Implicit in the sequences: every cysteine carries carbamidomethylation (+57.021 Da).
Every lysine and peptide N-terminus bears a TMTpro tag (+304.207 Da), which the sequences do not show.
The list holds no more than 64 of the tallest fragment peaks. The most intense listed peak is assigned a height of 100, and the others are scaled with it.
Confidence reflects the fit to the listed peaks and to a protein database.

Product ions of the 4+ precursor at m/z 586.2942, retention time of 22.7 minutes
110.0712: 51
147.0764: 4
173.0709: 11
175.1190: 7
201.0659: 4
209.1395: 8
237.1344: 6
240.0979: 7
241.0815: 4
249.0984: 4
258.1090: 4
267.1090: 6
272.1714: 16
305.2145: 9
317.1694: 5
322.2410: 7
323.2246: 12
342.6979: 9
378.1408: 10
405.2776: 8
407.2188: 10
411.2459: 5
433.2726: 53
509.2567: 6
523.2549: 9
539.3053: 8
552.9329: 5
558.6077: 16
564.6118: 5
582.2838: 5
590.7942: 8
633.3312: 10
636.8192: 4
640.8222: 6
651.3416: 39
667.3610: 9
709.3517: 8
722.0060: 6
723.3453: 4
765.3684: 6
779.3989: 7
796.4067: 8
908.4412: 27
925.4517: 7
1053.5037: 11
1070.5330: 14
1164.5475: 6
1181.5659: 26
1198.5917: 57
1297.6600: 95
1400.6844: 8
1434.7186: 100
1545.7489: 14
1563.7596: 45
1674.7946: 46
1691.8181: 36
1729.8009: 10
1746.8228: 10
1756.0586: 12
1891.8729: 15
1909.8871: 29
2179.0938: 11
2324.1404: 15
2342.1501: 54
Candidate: QW(diox)QEHVQQEEQQRPR, fairly confident
Formula: C92[13C]7H153N31[15N]2O33; Calculated mass: 2341.1484 Da; Precursor error: -0.3 ppm; Share of listed intensity explained: 85%; Cleavages seen: 12 of 14; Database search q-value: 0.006; Protein match: Intersectin-1 (Itsn1, Q9WVE9); Position in protein: 658-672; Residues whose order the peaks leave open: Q11-R13
Fragment assignments: y1 175.1190 | y2 272.1714 | y5++ 342.6979 | y6++ 407.2188 | y8 1070.5330 | y9 1198.5917 | y10 1297.6600 | y11 1434.7186 | y12 1563.7596 | y13 1691.8181 | y13+++ 564.6118 | y14 1909.8871 | b1 433.2726 | b2 651.3416 | b3 779.3989 | b4 908.4412 | b5++ 523.2549 | b7++ 636.8192 | b8 1400.6844 | b9++ 765.3684 | b14+++ 723.3453 | y3-NH3 411.2459 | y4-NH3 539.3053 | y5-NH3 667.3610 | y6-NH3 796.4067 | y7-NH3 925.4517 | y8-NH3 1053.5037 | y9-NH3 1181.5659 | y9-H2O++ 590.7942 | y10-NH3++ 640.8222 | y11-NH3++ 709.3517 | y12-H2O 1545.7489 | y13-NH3 1674.7946 | y14-H2O 1891.8729 | b2-H2O 633.3312 | a1 405.2776 | p 2342.1501 | int HV-CO 209.1395 | int HV 237.1344 | int QE-H2O 240.0979 | int EH-H2O 249.0984 | int QE 258.1090 | int EH 267.1090 | H immonium 110.0712 | tag ion 305.2145

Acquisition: In terms of species, the sample is from Rattus norvegicus. Conditions of this sample: material: hippocampus; time: aged (70 weeks old at start); tmt mix: ethanol gavage and water gavage rats; fraction: 10. The digesting enzyme was trypsin. The instrument in this experiment was Q Exactive HF.